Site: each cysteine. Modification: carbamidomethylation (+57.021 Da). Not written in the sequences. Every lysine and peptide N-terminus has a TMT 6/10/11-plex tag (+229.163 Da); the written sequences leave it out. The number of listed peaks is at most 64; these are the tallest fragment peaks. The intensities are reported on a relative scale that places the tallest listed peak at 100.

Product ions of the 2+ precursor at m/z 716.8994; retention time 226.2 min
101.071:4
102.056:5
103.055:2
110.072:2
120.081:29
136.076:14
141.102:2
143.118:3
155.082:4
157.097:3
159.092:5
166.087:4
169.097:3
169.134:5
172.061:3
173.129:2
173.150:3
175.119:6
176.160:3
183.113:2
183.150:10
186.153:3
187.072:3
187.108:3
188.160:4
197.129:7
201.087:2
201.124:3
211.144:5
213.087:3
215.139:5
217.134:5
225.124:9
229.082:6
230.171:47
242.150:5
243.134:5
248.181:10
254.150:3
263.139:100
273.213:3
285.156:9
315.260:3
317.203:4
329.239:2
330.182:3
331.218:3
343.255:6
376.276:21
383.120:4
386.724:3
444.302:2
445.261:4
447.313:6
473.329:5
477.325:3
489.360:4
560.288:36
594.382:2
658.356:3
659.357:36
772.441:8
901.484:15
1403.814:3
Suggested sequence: SGADVIELGVPF - 99%
Mods: only the fixed ones
Theoretical neutral mass: 1431.7812 Da
Protein match: Tryptophan synthase (EMIHUDRAFT_427526, R1C2B5)
Residues: 44-55
Species: Emiliania huxleyi
Measured neutral mass: 1431.784 Da
Termini: one end was not made by the enzyme
Interpreted peaks:
101.071:4 [?]
102.056:5 [immonium E]
103.055:2 [?]
110.072:2 [?]
120.081:29 [immonium F]
136.076:14 [?]
141.102:2 [?]
143.118:3 [?]
155.082:4 [?]
157.097:3 [int(GV)]
159.092:5 [?]
166.087:4 [y1]
169.097:3 [?]
169.134:5 [int(VP-CO)]
172.061:3 [?]
173.129:2 [?]
173.150:3 [?]
175.119:6 [?]
176.160:3 [?]
183.113:2 [?]
183.150:10 [?]
186.153:3 [?]
187.072:3 [int(AD)]
187.108:3 [?]
188.160:4 [?]
197.129:7 [int(VP)]
201.087:2 [?]
201.124:3 [?]
211.144:5 [?]
213.087:3 [?]
215.139:5 [int(IE-CO)]
217.134:5 [?]
225.124:9 [int(IE-H2O)]
229.082:6 [?]
230.171:47 [intact tag]
242.150:5 [?]
243.134:5 [int(IE)]
248.181:10 [?]
254.150:3 [int(GVP)]
263.139:100 [y2]
273.213:3 [?]
285.156:9 [?]
315.260:3 [?]
317.203:4 [b1]
329.239:2 [?]
330.182:3 [?]
331.218:3 [?]
343.255:6 [?]
376.276:21 [?]
383.120:4 [?]
386.724:3 [?]
444.302:2 [?]
445.261:4 [b3]
447.313:6 [?]
473.329:5 [?]
477.325:3 [?]
489.360:4 [?]
560.288:36 [b4]
594.382:2 [?]
658.356:3 [?]
659.357:36 [b5]
772.441:8 [b6]
901.484:15 [b7]
1403.814:3 [?]

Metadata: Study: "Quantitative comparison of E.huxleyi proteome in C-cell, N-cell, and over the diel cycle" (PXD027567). The sample under study is from Emiliania huxleyi. Protein cleavage by trypsin. Instrument = Q Exactive HF; fragmentation = HCD.